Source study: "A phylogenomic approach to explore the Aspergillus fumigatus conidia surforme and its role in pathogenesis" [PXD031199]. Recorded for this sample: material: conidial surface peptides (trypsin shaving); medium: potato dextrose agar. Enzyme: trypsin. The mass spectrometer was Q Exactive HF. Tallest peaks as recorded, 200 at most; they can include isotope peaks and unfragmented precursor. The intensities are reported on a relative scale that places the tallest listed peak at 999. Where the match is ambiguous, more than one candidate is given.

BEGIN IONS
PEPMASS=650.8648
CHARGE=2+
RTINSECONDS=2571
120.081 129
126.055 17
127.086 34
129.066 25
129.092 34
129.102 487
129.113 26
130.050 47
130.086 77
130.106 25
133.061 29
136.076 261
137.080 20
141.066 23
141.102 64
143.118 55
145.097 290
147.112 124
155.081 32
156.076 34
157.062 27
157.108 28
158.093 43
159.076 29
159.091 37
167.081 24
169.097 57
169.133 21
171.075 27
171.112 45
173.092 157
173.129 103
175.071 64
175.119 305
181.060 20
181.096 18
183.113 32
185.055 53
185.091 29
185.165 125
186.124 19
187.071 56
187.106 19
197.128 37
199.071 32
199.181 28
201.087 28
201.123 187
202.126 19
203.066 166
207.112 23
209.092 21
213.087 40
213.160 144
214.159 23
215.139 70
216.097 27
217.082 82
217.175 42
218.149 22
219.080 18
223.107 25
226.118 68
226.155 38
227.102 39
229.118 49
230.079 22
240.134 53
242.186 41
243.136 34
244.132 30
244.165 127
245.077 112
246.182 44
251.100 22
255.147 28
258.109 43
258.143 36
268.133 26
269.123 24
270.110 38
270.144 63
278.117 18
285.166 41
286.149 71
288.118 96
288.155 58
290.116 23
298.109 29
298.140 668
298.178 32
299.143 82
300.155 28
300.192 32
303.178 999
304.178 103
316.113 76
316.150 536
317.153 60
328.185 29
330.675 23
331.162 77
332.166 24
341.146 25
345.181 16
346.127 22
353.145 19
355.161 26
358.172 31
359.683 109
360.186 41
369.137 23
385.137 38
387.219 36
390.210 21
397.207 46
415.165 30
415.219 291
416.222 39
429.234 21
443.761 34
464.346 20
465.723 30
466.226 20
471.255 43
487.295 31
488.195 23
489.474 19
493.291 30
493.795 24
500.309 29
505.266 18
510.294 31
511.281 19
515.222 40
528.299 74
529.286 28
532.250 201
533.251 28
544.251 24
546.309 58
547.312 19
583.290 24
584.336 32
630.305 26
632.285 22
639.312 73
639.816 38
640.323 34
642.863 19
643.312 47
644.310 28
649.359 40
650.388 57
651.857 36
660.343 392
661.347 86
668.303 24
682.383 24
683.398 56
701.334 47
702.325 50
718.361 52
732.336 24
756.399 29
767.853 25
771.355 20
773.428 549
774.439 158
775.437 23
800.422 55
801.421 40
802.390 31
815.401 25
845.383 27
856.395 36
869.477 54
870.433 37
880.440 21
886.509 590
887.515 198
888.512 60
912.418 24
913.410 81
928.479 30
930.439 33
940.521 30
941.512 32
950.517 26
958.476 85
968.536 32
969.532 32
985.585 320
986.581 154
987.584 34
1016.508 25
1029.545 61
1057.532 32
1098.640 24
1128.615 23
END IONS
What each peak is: 129.113: R immonium; 157.108: y1-H2O; 158.093: y1-NH3; 173.129: internal SI-CO; 175.071: a2; 175.119: y1; 183.113: internal SI-H2O; 185.055: b2-H2O; 185.165: internal IV-CO; 201.123: internal SI; 202.126: internal SI M+1; 203.066: b2; 213.160: internal IV; 230.079: internal ND; 242.186: internal LK; 285.166: y2-H2O; 286.149: y2-NH3; 288.155: a3; 298.140: b3-H2O; 299.143: b3-H2O M+1; 300.192: internal SIV; 303.178: y2; 304.178: y2 M+1; 316.150: b3; 317.153: b3 M+1; 330.675: y5^2+; 358.172: internal KND; 387.219: y6^2+; 397.207: b4-H2O; 415.219: b4; 416.222: b4 M+1; 443.761: y7^2+; 471.255: internal LKND; 493.291: y8^2+; 493.795: y8^2+ M+1; 500.309: a5; 510.294: b5-H2O; 515.222: y4-NH3; 528.299: b5; 532.250: y4; 533.251: y4 M+1; 643.312: y5-NH3; 644.310: y5-NH3 M+1; 660.343: y5; 661.347: y5 M+1; 756.399: y6-NH3; 773.428: y6; 869.477: y7-NH3; 886.509: y7; 887.515: y7 M+1; 888.512: y7 M+2; 985.585: y8; 986.581: y8 M+1; 987.584: y8 M+2
Proposed sequence: DSIVLLKNDQR
Confidence: confident, 99%
Formula: C55H97N17O19 | Theoretical neutral mass: 1299.7147 Da | Mass error: +0.3 ppm | Explained intensity: 53% | Backbone bonds with an ion: 8 of 10 | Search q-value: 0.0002 | Order taken from the database: D1-S2, N8-D9
Likely interfering peptide: TADEAADLSFPDGDQSRR [z=3] - 173.092: b2; 288.118: b3; 546.309: y4; 718.361: y6; 930.439: y8